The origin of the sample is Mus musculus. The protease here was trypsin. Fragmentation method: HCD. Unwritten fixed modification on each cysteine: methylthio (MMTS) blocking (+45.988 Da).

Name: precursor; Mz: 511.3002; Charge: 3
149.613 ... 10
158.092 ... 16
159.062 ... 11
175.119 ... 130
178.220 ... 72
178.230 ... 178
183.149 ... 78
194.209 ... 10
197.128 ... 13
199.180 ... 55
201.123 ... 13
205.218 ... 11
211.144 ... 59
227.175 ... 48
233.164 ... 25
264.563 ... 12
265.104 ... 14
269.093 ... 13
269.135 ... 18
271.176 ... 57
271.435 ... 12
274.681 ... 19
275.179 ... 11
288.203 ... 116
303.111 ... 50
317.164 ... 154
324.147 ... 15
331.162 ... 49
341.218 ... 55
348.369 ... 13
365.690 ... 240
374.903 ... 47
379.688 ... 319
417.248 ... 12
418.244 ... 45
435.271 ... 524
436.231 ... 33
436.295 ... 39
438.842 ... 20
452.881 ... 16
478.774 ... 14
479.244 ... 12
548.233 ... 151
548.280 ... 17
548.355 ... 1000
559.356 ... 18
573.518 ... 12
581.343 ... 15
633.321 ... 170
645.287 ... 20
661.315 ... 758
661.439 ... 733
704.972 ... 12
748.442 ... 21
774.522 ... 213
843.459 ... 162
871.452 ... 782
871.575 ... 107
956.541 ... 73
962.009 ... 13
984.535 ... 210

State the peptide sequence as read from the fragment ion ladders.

Precursor m/z 511.3002 at 3+ works out to 1530.879 Da neutral mass.

The y-ion series, read from the C-terminus, with a start of 19.018 (water plus a proton):
y1 175.119: +156.101 = R
y2 288.203: +113.084 = L/I
y3 435.271: +147.068 = F
y4 548.355: +113.084 = L/I
y5 661.439: +113.084 = L/I
y6 774.522: +113.083 = L/I
y7 871.575: +97.053 = P
The whole peptide (MH+) lies 660.31 above the last y ion, matching an unassigned stretch

With a proton (1.007) as the starting point, the b ladder from the N-terminus reads:
b(n) 548.233: +547.226 = an unassigned stretch
b(n) 661.315: +113.082 = L/I
b(n) 871.452: +210.137 = a gap, perhaps L/I + P
b(n) 984.535: +113.083 = L/I

So far the sequence reads [gap 547.226]LPLLLFLR, with masses in place of the unread parts. L = Leu or Ile.

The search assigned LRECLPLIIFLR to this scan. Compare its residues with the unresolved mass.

547.226 = LREC[+45.9877] (calculated 547.225)
Whole peptide: calculated 1530.878 Da, measured 1530.879.

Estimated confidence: confident
Identified fragments: y4 548.355, b7 871.452, b5 661.315, y5 661.439, y3 435.271, b6(2+) 379.688, y6 774.522, b8 984.535, a5 633.321, a7 843.459, b4 548.233, y1 175.119, y2 288.203, y7 871.575, internal LP-CO 183.149, a8 956.541, internal LP 211.144, y2-NH3 271.176, internal LI-CO 199.180, b5(2+) 331.162, internal LI 227.175, y3-NH3 418.244, y7(2+) 436.295, b7(2+) 436.231, y4(2+) 274.681, y1-NH3 158.092